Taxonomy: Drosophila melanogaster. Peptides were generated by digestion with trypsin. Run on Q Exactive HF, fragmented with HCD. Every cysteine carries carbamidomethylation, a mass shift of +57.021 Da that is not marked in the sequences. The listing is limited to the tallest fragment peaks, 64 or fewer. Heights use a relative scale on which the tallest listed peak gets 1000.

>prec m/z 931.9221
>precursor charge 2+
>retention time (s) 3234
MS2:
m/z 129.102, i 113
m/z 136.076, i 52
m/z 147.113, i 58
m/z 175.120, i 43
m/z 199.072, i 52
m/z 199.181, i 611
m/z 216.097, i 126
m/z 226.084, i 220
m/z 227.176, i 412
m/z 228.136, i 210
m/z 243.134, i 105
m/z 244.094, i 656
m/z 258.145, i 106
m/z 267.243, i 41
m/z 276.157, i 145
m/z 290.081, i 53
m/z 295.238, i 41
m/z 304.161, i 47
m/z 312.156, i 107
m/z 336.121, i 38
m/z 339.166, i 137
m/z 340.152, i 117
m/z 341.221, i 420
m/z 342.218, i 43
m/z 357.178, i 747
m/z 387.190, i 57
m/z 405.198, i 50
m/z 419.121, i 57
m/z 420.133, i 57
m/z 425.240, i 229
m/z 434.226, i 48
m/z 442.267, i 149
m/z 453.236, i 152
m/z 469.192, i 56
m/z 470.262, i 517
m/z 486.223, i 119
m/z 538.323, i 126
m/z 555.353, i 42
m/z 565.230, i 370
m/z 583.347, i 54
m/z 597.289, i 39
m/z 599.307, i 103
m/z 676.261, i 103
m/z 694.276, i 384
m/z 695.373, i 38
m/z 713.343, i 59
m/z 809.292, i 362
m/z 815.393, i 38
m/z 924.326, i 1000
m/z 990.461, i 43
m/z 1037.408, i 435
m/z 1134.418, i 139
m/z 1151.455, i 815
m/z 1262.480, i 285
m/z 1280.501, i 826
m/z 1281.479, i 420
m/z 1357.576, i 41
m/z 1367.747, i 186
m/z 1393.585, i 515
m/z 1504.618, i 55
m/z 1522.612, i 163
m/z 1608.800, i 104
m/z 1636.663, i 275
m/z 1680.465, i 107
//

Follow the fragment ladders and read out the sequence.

Precursor m/z = 931.9221, charge = 2+, neutral mass = 1861.830 Da.

y ions in order from the C-terminus, measured from water plus a proton (19.018):
y1 147.113: +128.095 = K
y2 276.157: +129.044 = E
y3 405.198: +129.041 = E
y4 565.230: +160.032 = C(+57.02)
y5 694.276: +129.046 = E
y6 809.292: +115.016 = D
y7 924.326: +115.034 = D
y8 1037.408: +113.082 = L/I
y9 1151.455: +114.047 = N
y10 1280.501: +129.046 = E
y11 1393.585: +113.084 = L/I
y12 1522.612: +129.027 = E
y13 1636.663: +114.051 = N
Last y -> MH+ (whole peptide): 226.17 = tentatively L/I + L/I

b ions, from the N-terminus, starting at a proton (1.007):
b2 227.176: +226.169 = tentatively L/I + L/I
b3 341.221: +114.045 = N
b4 470.262: +129.041 = E
b5 583.347: +113.085 = L/I

From these steps alone: <226.169>NELENLDDECEEK. Any L could be I.

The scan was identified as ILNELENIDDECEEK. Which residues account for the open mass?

Gap 226.169 -> IL (226.168)
Its calculated mass is 1861.825 Da, and the precursor gives 1861.830.

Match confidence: confident
Assigned peaks:
m/z 147.113: y1 +K
m/z 276.157: y2 +E
m/z 405.198: y3 +E
m/z 565.230: y4 +C
m/z 694.276: y5 +E
m/z 809.292: y6 +D
m/z 924.326: y7 +D
m/z 1037.408: y8 +I
m/z 1151.455: y9 +N
m/z 1280.501: y10 +E
m/z 1393.585: y11 +L
m/z 1522.612: y12 +E
m/z 1636.663: y13 +N
m/z 227.176: b2 +IL
m/z 341.221: b3 +N
m/z 470.262: b4 +E
m/z 583.347: b5 +L
m/z 129.102: y1-H2O
m/z 258.145: y2-H2O
m/z 387.190: y3-H2O
m/z 676.261: y5-H2O
m/z 1134.418: y9-NH3
m/z 1262.480: y10-H2O
m/z 1504.618: y12-H2O
m/z 453.236: b4-NH3
m/z 199.181: a2
m/z 442.267: a4
m/z 555.353: a5
m/z 216.097: NE-CO internal
m/z 226.084: NE-H2O internal
m/z 228.136: LN internal
m/z 243.134: EL internal
m/z 244.094: NE internal
m/z 290.081: EC internal
m/z 339.166: LNE-H2O internal
m/z 357.178: LNE internal
m/z 486.223: NELE internal